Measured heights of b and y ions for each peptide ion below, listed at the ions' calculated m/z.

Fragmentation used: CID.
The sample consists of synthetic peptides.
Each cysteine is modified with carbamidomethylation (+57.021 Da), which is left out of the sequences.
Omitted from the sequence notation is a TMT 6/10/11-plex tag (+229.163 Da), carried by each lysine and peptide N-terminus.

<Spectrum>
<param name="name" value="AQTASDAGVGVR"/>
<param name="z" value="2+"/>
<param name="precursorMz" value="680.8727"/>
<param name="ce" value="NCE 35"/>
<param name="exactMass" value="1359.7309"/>
<x>558.336 803.410 932.480 301.207 1030.537 1060.538 429.266 931.468 601.351 831.432 530.314 1087.558 1186.627 760.395 874.447 331.209 487.299 673.363 688.383 430.277 466.743</x>
<I>100 87 10 8 8 8 7 7 6 6 5 5 5 4 3 2 2 2 2 1 1</I>
<ann>"y6" "b6" "y10" "b1" "b9" "y11" "b2" "b8" "b4" "y9" "b3" "b10" "b11" "y8" "b7" "y3" "y5" "y7" "b5" "y4" "y10++"</ann>
</Spectrum>

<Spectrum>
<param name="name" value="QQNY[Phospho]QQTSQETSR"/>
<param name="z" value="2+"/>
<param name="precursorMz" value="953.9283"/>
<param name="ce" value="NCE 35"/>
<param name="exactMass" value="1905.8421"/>
<x>936.438 707.332 808.380 358.229 843.360 486.287 971.419 1099.477 600.330 1287.557 620.300 1200.525 363.199 1064.497 1421.569 1544.658 1307.526 1415.615 468.723 492.241 775.318</x>
<I>100 23 20 19 19 15 14 9 8 8 6 6 4 4 4 4 3 3 2 2 2</I>
<ann>"y8" "y6" "y7" "b1" "b4" "b2" "b5" "b6" "b3" "b8" "y5" "b7" "y3" "y9" "y11" "b10" "y10" "b9" "y8++" "y4" "y12++"</ann>
</Spectrum>

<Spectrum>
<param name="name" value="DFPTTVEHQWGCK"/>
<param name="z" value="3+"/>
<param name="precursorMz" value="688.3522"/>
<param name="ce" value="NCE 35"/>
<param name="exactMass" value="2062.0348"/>
<x>642.825 779.407 593.328 1019.525 578.795 890.482 587.287 735.864 907.466 522.766 764.375 376.276 536.306 791.414 492.266 859.930 1156.584 345.197 786.396 844.390 1044.525 636.821 454.237 589.318 1173.567 297.168 737.869</x>
<I>100 81 56 42 30 28 22 20 20 19 12 11 11 9 8 8 8 6 6 5 5 3 2 2 2 1 1</I>
<ann>"b9++" "y4" "y3" "b7" "b8++" "b6" "y7++" "b10++" "y5" "y6++" "b11++" "y1" "y2" "b5" "b2" "y12++" "b8" "b1" "y11++" "b12++" "y6" "y8++" "y5++" "b3" "y7" "y3++" "y10++"</ann>
</Spectrum>

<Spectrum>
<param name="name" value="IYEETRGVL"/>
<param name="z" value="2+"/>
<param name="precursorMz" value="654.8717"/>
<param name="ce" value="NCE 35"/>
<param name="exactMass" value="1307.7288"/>
<x>545.341 764.403 966.489 511.279 589.324 635.360 343.254 674.383 539.790 506.318 803.426 865.450 288.192 231.170 444.293</x>
<I>100 96 56 50 48 35 26 21 15 13 10 7 4 2 2</I>
<ann>"y5" "b4" "y8" "b6++" "b8++" "b3" "b1" "y6" "b7++" "b2" "y7" "b5" "y3" "y2" "y4"</ann>
</Spectrum>

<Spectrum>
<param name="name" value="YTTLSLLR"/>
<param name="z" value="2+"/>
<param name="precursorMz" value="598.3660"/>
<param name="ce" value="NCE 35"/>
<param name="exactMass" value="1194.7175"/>
<x>803.499 795.445 908.529 1021.613 393.234 708.413 702.451 175.119 494.281</x>
<I>100 86 86 71 43 43 29 14 14</I>
<ann>"y7" "b5" "b6" "b7" "b1" "b4" "y6" "y1" "b2"</ann>
</Spectrum>

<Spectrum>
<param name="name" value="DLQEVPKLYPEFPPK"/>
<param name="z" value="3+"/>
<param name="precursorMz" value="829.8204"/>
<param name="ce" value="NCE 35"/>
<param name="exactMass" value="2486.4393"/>
<x>772.958 943.545 691.426 570.381 886.006 959.540 634.884 715.382 814.451 376.276 717.450 887.039 837.505 473.328 1106.608 1072.132 345.197 586.340 951.561 1015.590 458.281 788.979 846.492 1008.066 1056.593 1219.692 1381.846 1544.909 472.276 553.808 821.484</x>
<I>100 46 42 28 26 24 18 18 18 16 16 12 10 9 9 7 6 6 4 4 3 2 2 2 2 2 2 2 1 1 1</I>
<ann>"b9++" "y6" "b8++" "y3" "b11++" "b12++" "b7++" "b4" "b5" "y1" "y4" "y11++" "y10++" "y2" "y7" "y14++" "b1" "b3" "y12++" "y13++" "b2" "y9++" "y5" "b13++" "b14++" "y8" "b8" "b9" "y6++" "y7++" "b10++"</ann>
</Spectrum>

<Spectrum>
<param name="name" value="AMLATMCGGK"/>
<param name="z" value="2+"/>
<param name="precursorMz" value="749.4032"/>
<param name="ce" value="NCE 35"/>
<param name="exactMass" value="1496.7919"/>
<x>953.475 882.438 650.349 545.332 432.248 616.369 717.417 781.390 1066.559 490.319 301.207 1197.599 1008.488 433.297 848.457 376.276 1065.509 1122.531 599.303</x>
<I>100 87 84 77 71 71 66 59 58 57 42 41 35 27 25 15 10 8 2</I>
<ann>"y7" "y6" "y4" "b3" "b2" "b4" "b5" "y5" "y8" "y3" "b1" "y9" "b7" "y2" "b6" "y1" "b8" "b9" "y9++"</ann>
</Spectrum>

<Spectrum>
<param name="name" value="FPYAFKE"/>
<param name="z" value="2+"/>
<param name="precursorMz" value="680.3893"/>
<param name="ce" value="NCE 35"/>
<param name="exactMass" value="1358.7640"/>
<x>983.540 377.239 606.863 652.387 723.424 505.318 637.355 708.392 492.274 855.460 886.487 474.291</x>
<I>100 46 20 11 8 7 5 5 4 4 4 1</I>
<ann>"y6" "b1" "b6++" "y3" "y4" "y2" "b3" "b4" "y6++" "b5" "y5" "b2"</ann>
</Spectrum>

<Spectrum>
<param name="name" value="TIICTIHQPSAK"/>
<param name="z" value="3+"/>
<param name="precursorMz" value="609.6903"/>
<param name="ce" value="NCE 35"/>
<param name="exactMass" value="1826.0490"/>
<x>631.398 598.837 534.807 931.548 448.761 759.456 818.464 376.276 1068.607 447.313 896.515 557.386 717.417 267.676 380.232 444.302 647.363 690.879 692.384 726.398 748.926</x>
<I>100 68 40 23 9 7 7 5 4 3 3 2 2 1 1 1 1 1 1 1 1</I>
<ann>"y4" "b8++" "b7++" "b6" "y6++" "y5" "b5" "y1" "b7" "y2" "y6" "b3" "b4" "y3++" "y5++" "b2" "b9++" "b10++" "y10++" "b11++" "y11++"</ann>
</Spectrum>

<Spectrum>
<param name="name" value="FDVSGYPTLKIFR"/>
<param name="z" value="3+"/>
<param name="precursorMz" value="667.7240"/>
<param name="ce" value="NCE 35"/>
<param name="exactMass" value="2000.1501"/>
<x>755.453 492.266 812.967 662.403 705.919 898.451 552.361 735.387 377.239 591.334 1103.714 914.026 396.768 678.366 792.529 905.613 1096.551 453.310 633.892 1209.635 503.834 1006.661 1323.799 1410.831</x>
<I>100 54 35 31 29 25 21 13 12 9 9 7 4 4 4 4 4 3 3 3 1 1 1 1</I>
<ann>"y11++" "b2" "y12++" "y9++" "y10++" "b6" "y7++" "b5" "b1" "b3" "y7" "b12++" "y4++" "b4" "y4" "y5" "b8" "y5++" "y8++" "b9" "y6++" "y6" "y9" "y10"</ann>
</Spectrum>

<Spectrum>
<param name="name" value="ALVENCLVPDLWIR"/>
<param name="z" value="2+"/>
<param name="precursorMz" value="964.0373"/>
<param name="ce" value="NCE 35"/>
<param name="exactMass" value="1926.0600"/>
<x>1128.628 587.366 799.446 1340.708 1029.560 1414.715 1285.672 642.402 513.360 414.291 1513.783 898.515 916.476 1626.867 1171.629 756.445 1011.599 301.207 1453.792 1752.956 474.282 643.340 757.395 1639.872 702.393</x>
<I>100 95 84 57 33 28 26 23 21 19 18 17 16 13 12 10 10 8 6 6 5 4 3 3 2</I>
<ann>"b8" "y4" "y6" "b10" "b7" "y11" "y10" "b4" "b3" "b2" "y12" "y7" "b6" "y13" "y9" "b5" "y8" "b1" "b11" "b13" "y3" "y10++" "y12++" "b12" "y5"</ann>
</Spectrum>

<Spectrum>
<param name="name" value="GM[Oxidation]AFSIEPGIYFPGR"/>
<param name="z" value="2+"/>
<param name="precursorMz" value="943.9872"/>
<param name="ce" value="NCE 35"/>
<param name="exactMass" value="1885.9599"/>
<x>906.483 981.491 1235.642 1035.526 1148.610 1382.710 639.325 809.430 852.449 1453.747 476.262 739.365 329.193 652.333 1558.781 1248.650 1411.713 287.192 434.227 505.264 752.409 800.895 1135.566 1712.856</x>
<I>100 36 19 17 10 10 9 8 8 8 7 7 6 6 6 5 4 3 2 2 2 2 2 1</I>
<ann>"y8" "b7" "y11" "y9" "y10" "y12" "y5" "y7" "b6" "y13" "y4" "b5" "y3" "b4" "b12" "b10" "b11" "b1" "b2" "b3" "y6" "y14++" "b9" "b14"</ann>
</Spectrum>

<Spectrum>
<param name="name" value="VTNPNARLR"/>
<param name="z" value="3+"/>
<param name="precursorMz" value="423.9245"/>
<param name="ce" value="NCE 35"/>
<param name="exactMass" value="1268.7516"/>
<x>544.329 491.785 548.327 363.722 175.119 471.267 329.239 288.203 430.286 258.174 515.341 444.304 629.384 755.425 315.196 641.382 726.437 826.462 222.656</x>
<I>100 72 54 43 34 31 21 20 16 12 9 5 4 4 3 3 3 2 1</I>
<ann>"b3" "b7++" "b8++" "y6++" "y1" "y8++" "b1" "y2" "b2" "y4++" "y4" "y3" "y5" "b5" "y5++" "b4" "y6" "b6" "y3++"</ann>
</Spectrum>

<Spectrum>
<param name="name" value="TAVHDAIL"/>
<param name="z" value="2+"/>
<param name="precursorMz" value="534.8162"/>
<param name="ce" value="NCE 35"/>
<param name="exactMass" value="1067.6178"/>
<x>412.727 469.269 377.208 501.323 638.382 319.695 824.446 568.309 753.409</x>
<I>100 79 26 4 3 2 2 1 1</I>
<ann>"b6++" "b7++" "b5++" "b3" "b4" "b4++" "b6" "y5" "b5"</ann>
</Spectrum>